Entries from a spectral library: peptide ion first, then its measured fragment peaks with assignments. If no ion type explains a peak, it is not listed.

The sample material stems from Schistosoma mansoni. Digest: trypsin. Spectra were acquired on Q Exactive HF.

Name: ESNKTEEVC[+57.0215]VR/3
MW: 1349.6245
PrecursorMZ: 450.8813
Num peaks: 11
102.055 37 a1
133.043 12 immonium C(cam)
158.092 4 y1-NH3
175.118 27 y1
274.187 29 y2
417.194 6 y3-NH3
434.217 100 y3
533.286 55 y4
542.257 9 b5-H2O
662.328 35 y5
671.295 8 b6-H2O
Match confidence: firm, 99%

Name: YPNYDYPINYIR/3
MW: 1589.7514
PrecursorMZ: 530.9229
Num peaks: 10
136.075 56 immonium Y
175.118 51 y1
271.176 8 y2-NH3
288.202 13 y2
375.166 7 b3
451.265 11 y3
565.308 100 y4
653.255 38 b5
775.443 20 y6
816.321 17 b6
Match confidence: firm, 99%

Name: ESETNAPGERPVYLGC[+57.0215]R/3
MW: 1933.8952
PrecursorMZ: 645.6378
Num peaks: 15
136.075 4 immonium Y
158.092 3 y1-NH3
175.119 16 y1
189.087 3 a2
199.071 12 b2-H2O
328.113 2 b3-H2O
392.168 4 y3
510.773 3 y8²⁺
614.239 6 b6-H2O
643.819 4 y11-NH3²⁺
795.399 4 y14²⁺
864.440 26 y7
1303.653 100 y11
1374.699 17 y12
1488.733 20 y13
Match confidence: firm, 99%

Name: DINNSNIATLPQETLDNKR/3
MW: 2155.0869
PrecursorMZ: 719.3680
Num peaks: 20
175.119 14 y1
184.071 4 int(NS-H2O)
200.138 6 int(IN-CO)
201.123 42 a2
202.082 6 int(NS)
226.118 15 int(PQ)
228.134 3 int(IN)
229.092 3 int(NN)
229.118 10 b2
343.162 5 b3
417.256 9 y3
550.792 4 y9²⁺
645.370 5 y5
746.415 7 y6
875.455 9 y7
982.493 7 b18-H2O²⁺
1038.511 7 b10-H2O
1100.564 100 y9
1213.658 12 y10
1314.698 16 y11
Match confidence: firm, 99%

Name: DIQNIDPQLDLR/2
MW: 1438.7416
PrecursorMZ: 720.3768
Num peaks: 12
101.071 6 immonium Q
175.118 4 y1
201.123 24 a2
213.086 3 int(DP)
229.117 9 b2
243.108 6 int(QN)
288.203 19 y2
357.175 5 b3
403.230 3 y3
741.422 100 y6
856.452 21 y7
969.530 4 y8
Match confidence: firm, 99%